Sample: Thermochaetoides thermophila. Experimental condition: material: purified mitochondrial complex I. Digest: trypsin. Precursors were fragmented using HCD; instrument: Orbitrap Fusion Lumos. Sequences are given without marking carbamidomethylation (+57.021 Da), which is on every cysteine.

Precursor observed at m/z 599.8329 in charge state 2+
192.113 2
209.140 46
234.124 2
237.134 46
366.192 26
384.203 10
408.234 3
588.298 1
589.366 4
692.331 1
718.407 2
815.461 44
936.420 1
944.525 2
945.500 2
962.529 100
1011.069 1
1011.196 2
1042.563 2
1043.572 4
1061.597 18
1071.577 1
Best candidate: HVFPETTIVR 99%
Formula: C55H87N15O15
Monoisotopic mass: 1197.6506 Da
Mass error: +0.5 ppm
Explained intensity: 95%
Residues the ladder does not order: T6-R10
Fragment matches:
209.14	a2+
237.13	b2+
366.19	b3-H2O+
384.20	b3+
408.23	y7++
589.37	y5+
718.41	y6+
815.46	y7+
944.53	y8-H2O+
945.50	y8-NH3+
962.53	y8+
1061.60	y9+